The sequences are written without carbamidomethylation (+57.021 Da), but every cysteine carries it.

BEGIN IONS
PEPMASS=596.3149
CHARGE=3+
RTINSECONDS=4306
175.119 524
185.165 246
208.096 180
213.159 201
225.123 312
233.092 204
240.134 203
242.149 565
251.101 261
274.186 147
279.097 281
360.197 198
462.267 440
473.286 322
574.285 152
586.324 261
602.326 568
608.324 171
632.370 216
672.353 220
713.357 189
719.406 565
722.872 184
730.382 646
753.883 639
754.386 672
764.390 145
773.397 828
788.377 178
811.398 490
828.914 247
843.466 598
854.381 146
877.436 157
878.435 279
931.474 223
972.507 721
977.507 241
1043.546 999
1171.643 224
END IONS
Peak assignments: 175.119 [y(1)] | 360.197 [y(3)] | 473.286 [y(4)] | 602.326 [y(5)] | 730.382 [y(6)] | 843.466 [y(7)] | 972.507 [y(8)] | 1043.546 [y(9)] | 1171.643 [y(10)] | 586.324 [y(10)^2] | 722.872 [y(13)^2] | 773.397 [y(14)^2] | 242.149 [b(2)] | 713.357 [y(6)-NH3] | 764.390 [y(14)-H2O^2] | 828.914 [y(15)-NH3^2] | 225.123 [b(2)-NH3]
Hits:
1) LQTGSEKAELQELNAR [0.99]
Elemental formula: C74H127N23O28 | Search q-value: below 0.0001 | Source protein: Synemin (Synm, Q70IV5) | Protein positions: 6-21 | Measured neutral mass: 1785.923 Da
Apparently also in the isolation window: YDYQRQPDSGISSIR (3+), giving 279.097 [b(2)] | 462.267 [y(4)] | 632.370 [y(6)] | 719.406 [y(7)] | 854.381 [b(6)]

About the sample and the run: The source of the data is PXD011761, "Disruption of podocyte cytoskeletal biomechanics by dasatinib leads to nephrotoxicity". The sample was sourced from Mus musculus. Conditions of this sample: strain: conditionally immortalized mouse podocyte line; material: differentiated podocytes (cultured cells); treatment: dasatinib; dose: 2 µM; time: 1 h treatment; extract: phosphotyrosine immunoprecipitation, in-gel trypsin digest. Digestion was done with trypsin. Spectrometer: Q Exactive.